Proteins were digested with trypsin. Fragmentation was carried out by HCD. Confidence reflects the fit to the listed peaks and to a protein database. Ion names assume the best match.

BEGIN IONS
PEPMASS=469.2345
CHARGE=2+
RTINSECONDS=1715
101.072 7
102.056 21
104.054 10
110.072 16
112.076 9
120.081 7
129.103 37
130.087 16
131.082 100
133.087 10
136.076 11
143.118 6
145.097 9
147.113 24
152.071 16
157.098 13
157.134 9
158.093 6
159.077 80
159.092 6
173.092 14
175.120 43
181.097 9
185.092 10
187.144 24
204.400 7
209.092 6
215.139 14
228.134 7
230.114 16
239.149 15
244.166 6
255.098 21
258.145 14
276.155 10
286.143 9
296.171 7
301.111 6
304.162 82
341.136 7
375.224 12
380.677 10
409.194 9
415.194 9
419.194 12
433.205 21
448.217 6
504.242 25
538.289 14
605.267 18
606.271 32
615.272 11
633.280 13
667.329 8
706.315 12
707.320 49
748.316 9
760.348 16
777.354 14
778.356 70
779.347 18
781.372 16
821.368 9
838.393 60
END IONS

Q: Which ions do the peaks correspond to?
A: 147.113 is y1; 276.155 is y2; 375.224 is y3; 538.289 is y4; 667.329 is y5; 781.372 is y6; 838.393 is y7; 157.098 is b2; 130.087 is y1-NH3; 258.145 is y2-H2O; 821.368 is y7-NH3; 129.103 is a2; 301.111 is GNE internal; 102.056 is immonium E; 136.076 is immonium Y

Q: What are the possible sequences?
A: {"VGNEYVT[+27.9949]K": "fairly confident"}

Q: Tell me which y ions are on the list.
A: y1, y2, y3, y4, y5, y6 and y7.

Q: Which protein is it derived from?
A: Myosin-2 (MYH2, Q9UKX2), residues 409 to 416 (not unique: other genes encoding it, 7).

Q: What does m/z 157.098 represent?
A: The signal at m/z 157.098 is annotated b2: the first 2 residues (VG), charge 1+.

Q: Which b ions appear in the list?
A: b2.